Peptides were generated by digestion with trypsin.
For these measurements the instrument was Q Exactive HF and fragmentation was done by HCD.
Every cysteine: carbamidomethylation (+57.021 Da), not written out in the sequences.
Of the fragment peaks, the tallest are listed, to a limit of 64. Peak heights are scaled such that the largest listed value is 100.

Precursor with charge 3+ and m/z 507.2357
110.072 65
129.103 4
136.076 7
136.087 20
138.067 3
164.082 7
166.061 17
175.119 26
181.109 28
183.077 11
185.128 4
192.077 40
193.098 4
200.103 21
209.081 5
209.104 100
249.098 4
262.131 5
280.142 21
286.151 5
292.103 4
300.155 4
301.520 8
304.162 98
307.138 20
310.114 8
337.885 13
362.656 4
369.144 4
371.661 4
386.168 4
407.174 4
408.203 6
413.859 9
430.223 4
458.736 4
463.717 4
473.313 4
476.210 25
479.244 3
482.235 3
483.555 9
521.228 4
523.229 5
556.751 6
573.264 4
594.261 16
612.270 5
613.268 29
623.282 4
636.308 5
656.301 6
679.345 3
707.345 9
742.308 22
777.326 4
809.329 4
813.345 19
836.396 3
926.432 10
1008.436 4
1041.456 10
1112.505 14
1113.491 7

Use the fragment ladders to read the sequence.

Taking the precursor at m/z 507.2357 with its charge of 3+, we get a neutral mass of 1518.685 Da.

y-ion series, C-terminus onward, starting at 19.018 (water plus a proton):
y1 175.119: +156.101 = R
y2 304.162: +129.043 = E
y4 476.210: +172.048 = possibly D + G (order not shown)
y5 613.268: +137.058 = H
y6 742.308: +129.040 = E
y7 813.345: +71.037 = A
y8 926.432: +113.087 = L/I
y9 1041.456: +115.024 = D
y10 1112.505: +71.049 = A
From the last y ion to the whole peptide (MH+): 407.19 = a gap that this step does not resolve

b ladder, starting at 1.007 for a proton, read from the N-terminus:
b2 209.104: +208.097 = possibly A + H (order not shown)
b3 280.142: +71.038 = A
b4 408.203: +128.061 = Q
b5 479.244: +71.041 = A
b6 594.261: +115.017 = D
b7 707.345: +113.084 = L/I

The steps fix <gap 208.097>AQADLAEH<gap 172.048>ER, where a mass stands for residues that they leave open. Each L may be isoleucine.

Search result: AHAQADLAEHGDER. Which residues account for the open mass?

208.097: AH, 208.096 by calculation
172.048: GD, 172.048 by calculation
Calculated mass 1518.681 Da; observed 1518.685 Da.

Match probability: 99%
Peak labels: 110.072: immonium H | 175.119: y1 | 181.109: a2 | 185.128: int LA | 200.103: int AQ | 209.104: b2 | 262.131: b3-H2O | 280.142: b3 | 286.151: y2-H2O | 300.155: int ADL | 304.162: y2 | 307.138: y5^2 | 310.114: int HGD | 362.656: y6-H2O^2 | 371.661: y6^2 | 386.168: int AQAD | 407.174: y7^2 | 408.203: b4 | 463.717: y8^2 | 476.210: y4 | 479.244: b5 | 483.555: y13^3 | 521.228: y9^2 | 556.751: y10^2 | 594.261: b6 | 612.270: y11-NH3^2 | 613.268: y5 | 656.301: y12^2 | 707.345: b7 | 742.308: y6 | 813.345: y7 | 926.432: y8 | 1041.456: y9 | 1112.505: y10